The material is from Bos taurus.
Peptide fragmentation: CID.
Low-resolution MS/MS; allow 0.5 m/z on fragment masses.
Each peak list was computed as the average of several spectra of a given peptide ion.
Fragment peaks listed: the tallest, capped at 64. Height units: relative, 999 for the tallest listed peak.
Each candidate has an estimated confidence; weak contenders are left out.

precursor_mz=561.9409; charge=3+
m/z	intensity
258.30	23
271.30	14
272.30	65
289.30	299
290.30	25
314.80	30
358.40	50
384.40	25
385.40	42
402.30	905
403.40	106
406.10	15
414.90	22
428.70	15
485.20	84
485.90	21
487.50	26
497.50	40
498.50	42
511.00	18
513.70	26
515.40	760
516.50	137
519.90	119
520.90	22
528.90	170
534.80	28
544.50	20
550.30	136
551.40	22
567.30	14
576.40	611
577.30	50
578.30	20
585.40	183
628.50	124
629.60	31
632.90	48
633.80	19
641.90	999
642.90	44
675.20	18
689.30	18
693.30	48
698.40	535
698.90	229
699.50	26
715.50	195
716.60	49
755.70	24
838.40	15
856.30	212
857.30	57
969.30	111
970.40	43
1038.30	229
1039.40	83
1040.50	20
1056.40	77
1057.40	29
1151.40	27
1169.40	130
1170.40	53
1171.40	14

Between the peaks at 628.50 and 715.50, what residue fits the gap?
Delta = 87.00; match: serine (S) (residue mass 87.03).

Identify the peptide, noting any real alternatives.
M[+15.9949]PCTEDYLSLILNR
Assignment confidence: fairly high, 90%
Competing matches: MP[+15.9949]CTEDYLSLILNR, very low, 10%
These differ only in where the modification sits.

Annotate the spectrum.
y2 (289.30) | y3 (402.30) | y4 (515.40) | y4(2+) (258.30) | y5 (628.50) | y5(2+) (314.80) | y6 (715.50) | y6(2+) (358.40) | y7(2+) (414.90) | b6 (693.30) | b7 (856.30) | b8 (969.30) | b8(2+) (485.20) | b9 (1056.40) | b9(2+) (528.90) | b10 (1169.40) | b10(2+) (585.40) | b11(2+) (641.90) | b12(2+) (698.40) | b9-18(2+) (519.90) | b10-18(2+) (576.40) | b11-18(2+) (632.90) | a5 (550.30) | y3+i (403.40) | y4+i (516.50) | y5+i (629.60) | y6+i (716.60) | b7+i (857.30) | b8+i (970.40) | b9+i (1057.40) | b10+i (1170.40)

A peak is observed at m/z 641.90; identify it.
The peak at m/z 641.90 is assigned to b11(2+), which represents the first 11 residues (MPCTEDYLSLI), charge 2+.